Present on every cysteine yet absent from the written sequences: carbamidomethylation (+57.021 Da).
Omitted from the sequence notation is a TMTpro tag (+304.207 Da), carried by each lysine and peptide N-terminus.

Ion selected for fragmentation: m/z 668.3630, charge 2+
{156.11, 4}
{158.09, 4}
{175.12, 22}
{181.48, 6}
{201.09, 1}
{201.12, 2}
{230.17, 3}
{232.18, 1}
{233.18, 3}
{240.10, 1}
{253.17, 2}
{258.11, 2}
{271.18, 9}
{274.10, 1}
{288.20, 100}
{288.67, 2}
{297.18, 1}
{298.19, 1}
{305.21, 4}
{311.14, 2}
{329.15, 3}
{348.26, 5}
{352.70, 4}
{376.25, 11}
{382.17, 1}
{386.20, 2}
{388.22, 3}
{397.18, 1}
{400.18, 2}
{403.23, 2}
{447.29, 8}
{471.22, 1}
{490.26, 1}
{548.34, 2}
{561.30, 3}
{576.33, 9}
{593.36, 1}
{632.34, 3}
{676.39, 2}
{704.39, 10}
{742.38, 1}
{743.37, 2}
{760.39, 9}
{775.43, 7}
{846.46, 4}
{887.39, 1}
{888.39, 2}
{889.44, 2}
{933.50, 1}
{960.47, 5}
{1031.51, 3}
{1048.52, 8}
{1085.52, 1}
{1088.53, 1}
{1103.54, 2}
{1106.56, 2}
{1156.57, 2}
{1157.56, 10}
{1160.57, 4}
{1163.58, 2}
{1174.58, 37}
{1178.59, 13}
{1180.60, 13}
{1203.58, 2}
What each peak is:
y2 288.20
y1 175.12
b1 376.25
b4 704.39
b3 576.33
y7 760.39
y2-NH3 271.18
b8 1048.52
b2 447.29
b5 775.43
y9 960.47
a1 348.26
y1-NH3 158.09
cleaved tag 305.21
b6 846.46
y6 632.34
internal AEQ 329.15
y5 561.30
internal AEQA 400.18
y3-NH3 386.20
y7-NH3 743.37
a3 548.34
y3 403.23
y8 889.44
a4 676.39
internal AEQ-H2O 311.14
internal EQ 258.11
y7-H2O 742.38
b7 933.50
internal EQ-H2O 240.10
y4 490.26
internal ASD 274.10
internal AE 201.09
Peptide: AAEQAASDLR (99%)
Chemical formula: C49[13C]7H95N15[15N]2O20
Precursor mass error: -0.0 ppm
Explained intensity: 65%
Protein: Myosin-14 (Myh14, Q6URW6)
Measured neutral mass: 1334.711 Da
Order taken from the database: none

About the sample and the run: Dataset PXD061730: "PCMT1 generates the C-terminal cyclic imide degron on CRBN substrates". The study's record names Homo sapiens and Mus musculus. Sample details: run type: fraction series; material: hippocampus; tmt channels: wild type and Crbn knockout mice (4 each); fraction: 7. Peptides were produced with trypsin as the protease. Mass spectrometer: Orbitrap Eclipse. Fragmentation method: HCD.